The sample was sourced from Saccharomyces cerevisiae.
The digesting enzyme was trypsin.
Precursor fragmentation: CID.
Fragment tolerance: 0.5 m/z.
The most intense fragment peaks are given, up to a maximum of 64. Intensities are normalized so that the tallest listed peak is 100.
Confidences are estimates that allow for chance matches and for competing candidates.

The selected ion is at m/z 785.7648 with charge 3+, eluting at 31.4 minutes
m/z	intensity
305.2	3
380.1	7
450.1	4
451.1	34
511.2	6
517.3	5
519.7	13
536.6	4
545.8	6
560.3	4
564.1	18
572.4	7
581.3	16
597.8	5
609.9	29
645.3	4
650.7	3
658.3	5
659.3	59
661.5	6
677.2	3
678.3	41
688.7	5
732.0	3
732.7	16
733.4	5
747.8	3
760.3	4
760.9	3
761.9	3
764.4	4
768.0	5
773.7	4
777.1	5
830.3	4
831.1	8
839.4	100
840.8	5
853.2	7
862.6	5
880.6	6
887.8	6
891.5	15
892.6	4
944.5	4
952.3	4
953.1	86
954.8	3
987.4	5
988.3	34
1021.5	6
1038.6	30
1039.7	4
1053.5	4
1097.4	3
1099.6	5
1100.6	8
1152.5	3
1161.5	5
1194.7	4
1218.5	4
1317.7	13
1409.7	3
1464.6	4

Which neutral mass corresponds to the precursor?
2354.273 Da, which is the difference m/z − 1.00728 multiplied by 3.

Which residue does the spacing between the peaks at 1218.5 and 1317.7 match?
A residue mass of 99.1, that of valine (V), matches the observed gap of 99.2.

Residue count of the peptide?
17 residues in total.

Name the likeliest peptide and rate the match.
(itraq8)-DIEAENGGAGVFNVNLK(itraq8)
Assignment confidence: 0.99

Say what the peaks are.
{"451.1": "y1", "519.7": "y6²⁺", "545.8": "b8²⁺", "564.1": "y2", "581.3": "b9²⁺", "597.8": "y8²⁺", "609.9": "b10²⁺", "659.3": "b11²⁺", "678.3": "y3", "732.7": "b12²⁺", "733.4": "b4", "839.4": "b14²⁺", "891.5": "y5", "892.6": "y5+i", "953.1": "b16²⁺", "1021.5": "y6-NH3", "1038.6": "y6", "1039.7": "y6+i", "1161.5": "b9", "1194.7": "y8", "1218.5": "b10", "1317.7": "b11", "1464.6": "b12"}

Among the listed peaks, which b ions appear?
b4, b8, b9, b10, b11, b12, b14 and b16.

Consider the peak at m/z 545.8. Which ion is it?
The peak at m/z 545.8 is assigned to b8²⁺, which represents the first 8 residues (DIEAENGG), charge 2+.